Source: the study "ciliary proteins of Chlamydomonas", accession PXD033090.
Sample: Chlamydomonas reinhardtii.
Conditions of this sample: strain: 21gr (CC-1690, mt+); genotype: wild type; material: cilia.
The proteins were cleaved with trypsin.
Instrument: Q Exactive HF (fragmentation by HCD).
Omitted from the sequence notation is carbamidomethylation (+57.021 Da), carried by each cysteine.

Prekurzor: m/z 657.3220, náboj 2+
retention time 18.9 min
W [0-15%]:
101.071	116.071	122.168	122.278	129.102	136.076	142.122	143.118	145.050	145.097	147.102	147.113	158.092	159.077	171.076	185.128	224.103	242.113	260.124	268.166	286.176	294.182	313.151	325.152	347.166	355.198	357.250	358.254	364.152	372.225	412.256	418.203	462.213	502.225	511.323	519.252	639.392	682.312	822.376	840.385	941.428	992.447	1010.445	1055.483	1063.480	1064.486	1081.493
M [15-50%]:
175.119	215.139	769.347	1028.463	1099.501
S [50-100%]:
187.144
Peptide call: TIASTASYTAGDR 99%
PTMs: none | Formula: C54H88N16O22 | Precursor mass error: +2.7 ppm | Explained intensity: 86% | Bond coverage: 10 of 12 | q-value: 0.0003 | Precursor neutral mass: 1312.629 Da | Order taken from the database: T1-I2, G11-D12
Matched peaks:
m/z 136.076: immonium Y
m/z 158.092: y1-17
m/z 159.077: int(AS)
m/z 175.119: y1
m/z 185.128: int(IA)
m/z 187.144: a2
m/z 215.139: b2
m/z 242.113: int(AST-18)
m/z 260.124: int(AST)
m/z 268.166: b3-18
m/z 286.176: b3
m/z 347.166: y3
m/z 355.198: b4-18
m/z 418.203: y4
m/z 462.213: y9-18^2
m/z 502.225: y5-17
m/z 519.252: y5
m/z 682.312: y6
m/z 769.347: y7
m/z 822.376: y8-18
m/z 840.385: y8
m/z 941.428: y9
m/z 1010.445: y10-18
m/z 1028.463: y10
m/z 1081.493: y11-18
m/z 1099.501: y11